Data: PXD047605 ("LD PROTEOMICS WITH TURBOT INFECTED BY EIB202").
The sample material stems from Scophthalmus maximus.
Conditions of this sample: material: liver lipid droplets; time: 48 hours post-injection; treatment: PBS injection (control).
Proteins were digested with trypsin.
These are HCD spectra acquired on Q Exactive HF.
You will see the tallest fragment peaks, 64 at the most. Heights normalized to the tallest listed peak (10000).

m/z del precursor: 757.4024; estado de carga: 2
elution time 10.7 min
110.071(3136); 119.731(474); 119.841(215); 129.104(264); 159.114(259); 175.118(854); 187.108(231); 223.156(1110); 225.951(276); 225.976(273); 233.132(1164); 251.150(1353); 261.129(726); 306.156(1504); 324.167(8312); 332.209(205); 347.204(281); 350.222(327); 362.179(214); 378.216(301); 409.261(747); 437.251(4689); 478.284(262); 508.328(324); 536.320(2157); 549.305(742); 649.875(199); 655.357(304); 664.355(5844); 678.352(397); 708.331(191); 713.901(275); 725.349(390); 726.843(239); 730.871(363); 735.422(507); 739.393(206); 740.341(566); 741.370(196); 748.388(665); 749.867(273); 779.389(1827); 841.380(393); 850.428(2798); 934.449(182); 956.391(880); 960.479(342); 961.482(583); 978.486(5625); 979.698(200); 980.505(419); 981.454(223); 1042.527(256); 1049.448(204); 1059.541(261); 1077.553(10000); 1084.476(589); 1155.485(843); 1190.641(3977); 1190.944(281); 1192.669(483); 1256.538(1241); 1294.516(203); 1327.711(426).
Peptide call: SVHIVQATETTATR, probability 0.99
Calculated monoisotopic mass: 1512.7896 Da
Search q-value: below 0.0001
Neutral mass: 1512.790 Da
Order not shown by the fragments: S1-V2, T8-E9, A12-T13
Peak identities:
immonium H 110.07
a2 159.11
y1 175.12
b2 187.11
internal HI-CO 223.16
internal HI 251.15
b3-H2O 306.16
b3 324.17
y3 347.20
internal VHI 350.22
b4 437.25
a5 508.33
b5 536.32
y5 549.31
y12 2+ 664.36
b7 735.42
p-H2O 2+ 748.39
y7 779.39
y8 850.43
y9-H2O 960.48
y9 978.49
y10-H2O 1059.54
y10 1077.55
y11 1190.64
y12 1327.71